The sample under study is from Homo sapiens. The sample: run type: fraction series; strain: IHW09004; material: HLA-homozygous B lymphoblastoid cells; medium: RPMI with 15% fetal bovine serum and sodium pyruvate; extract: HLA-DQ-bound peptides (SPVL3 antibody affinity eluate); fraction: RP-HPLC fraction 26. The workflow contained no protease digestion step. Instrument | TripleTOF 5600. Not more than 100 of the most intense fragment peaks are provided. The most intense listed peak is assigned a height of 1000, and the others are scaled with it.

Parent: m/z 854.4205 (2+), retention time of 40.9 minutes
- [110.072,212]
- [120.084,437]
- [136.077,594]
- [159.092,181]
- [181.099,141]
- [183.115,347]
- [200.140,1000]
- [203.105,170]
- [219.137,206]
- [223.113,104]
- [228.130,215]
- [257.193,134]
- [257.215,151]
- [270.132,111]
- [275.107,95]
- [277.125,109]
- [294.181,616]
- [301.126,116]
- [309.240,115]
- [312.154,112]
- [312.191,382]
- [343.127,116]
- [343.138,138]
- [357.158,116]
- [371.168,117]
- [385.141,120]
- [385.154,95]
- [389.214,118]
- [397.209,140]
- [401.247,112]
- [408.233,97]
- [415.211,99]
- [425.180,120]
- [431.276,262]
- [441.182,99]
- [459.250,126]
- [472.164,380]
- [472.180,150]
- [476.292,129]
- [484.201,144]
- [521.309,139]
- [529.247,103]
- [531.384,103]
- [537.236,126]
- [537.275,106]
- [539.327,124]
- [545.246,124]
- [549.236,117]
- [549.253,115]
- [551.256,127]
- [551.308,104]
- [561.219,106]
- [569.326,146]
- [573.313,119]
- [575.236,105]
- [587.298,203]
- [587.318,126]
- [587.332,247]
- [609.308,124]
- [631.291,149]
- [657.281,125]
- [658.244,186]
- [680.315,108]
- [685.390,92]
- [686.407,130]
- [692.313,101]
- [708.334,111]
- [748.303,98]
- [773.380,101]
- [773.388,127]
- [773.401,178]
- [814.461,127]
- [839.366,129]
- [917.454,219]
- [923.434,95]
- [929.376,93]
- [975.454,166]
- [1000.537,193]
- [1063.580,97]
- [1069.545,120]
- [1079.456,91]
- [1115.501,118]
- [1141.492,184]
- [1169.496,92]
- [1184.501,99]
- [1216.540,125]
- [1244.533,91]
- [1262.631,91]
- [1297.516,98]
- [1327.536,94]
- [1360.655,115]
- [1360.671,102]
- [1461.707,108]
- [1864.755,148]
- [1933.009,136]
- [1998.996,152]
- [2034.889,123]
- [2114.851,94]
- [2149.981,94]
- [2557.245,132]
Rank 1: NIPTLFQWSDGTEVT - 99%
Monoisotopic mass: 1706.8152 Da; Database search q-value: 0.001; Protein: Lymphocyte antigen 75 (LY75, O60449); Residues: 429-443; Organism: Homo sapiens; Observed mass: 1706.826 Da; Order not fixed by the main ion series: N1-I2, P3-L5, S9-T12, V14-T15
Ions assigned: 120.084 Imm-F; 159.092 Imm-W; 200.140 a(2); 219.137 y(2); 228.130 b(2); 408.233 b(4)-H2O; 521.309 b(5)-H2O; 539.327 b(5); 686.407 b(6); 708.334 y(7); 814.461 b(7); 1000.537 b(8); 1069.545 b(9)-H2O; 1169.496 y(10); 1360.655 b(12)